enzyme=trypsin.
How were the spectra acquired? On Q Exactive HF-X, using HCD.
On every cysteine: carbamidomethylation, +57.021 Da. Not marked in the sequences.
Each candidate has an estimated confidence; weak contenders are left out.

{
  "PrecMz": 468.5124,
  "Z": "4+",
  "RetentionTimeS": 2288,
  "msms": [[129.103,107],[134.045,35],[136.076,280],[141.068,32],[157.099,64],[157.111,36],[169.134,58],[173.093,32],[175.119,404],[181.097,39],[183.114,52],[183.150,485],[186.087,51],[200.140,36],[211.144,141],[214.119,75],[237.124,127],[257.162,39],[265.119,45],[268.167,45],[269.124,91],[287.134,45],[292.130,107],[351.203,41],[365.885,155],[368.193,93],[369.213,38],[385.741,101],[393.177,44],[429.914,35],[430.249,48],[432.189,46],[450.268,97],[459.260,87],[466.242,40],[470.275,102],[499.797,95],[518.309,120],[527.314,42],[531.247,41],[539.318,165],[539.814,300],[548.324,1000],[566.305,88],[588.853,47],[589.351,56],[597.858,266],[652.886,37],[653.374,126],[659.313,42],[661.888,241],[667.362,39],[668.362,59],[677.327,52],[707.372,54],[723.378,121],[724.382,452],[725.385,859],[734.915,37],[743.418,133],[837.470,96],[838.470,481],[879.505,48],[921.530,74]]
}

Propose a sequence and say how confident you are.
VGGATYQVPVEVRPSRR (0.99)

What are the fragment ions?
  548.324 y9++
  175.119 y1
  539.814 y9-NH3++
  136.076 immonium Y
  597.858 y10++
  661.888 y11++
  539.318 y9-H2O++
  365.885 y9+++
  743.418 y12++
  237.124 int TY-CO
  653.374 y11-NH3++
  292.130 int YQ
  129.103 a2
  385.741 y6++
  450.268 y7++
  499.797 y8++
  368.193 b5-H2O
  566.305 b16+++
  214.119 b3
  157.099 b2
  589.351 y10-NH3++
  677.327 b7
  186.087 int GGA
  588.853 y10-H2O++
  265.119 int TY
  287.134 int GGAT
  393.177 int TYQ
  659.313 b7-H2O
  652.886 y11-H2O++
  173.093 int AT

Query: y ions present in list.
y1, y6, y7, y8, y9, y10, y11 and y12.

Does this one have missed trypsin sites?
The sequence shows 1: after R16.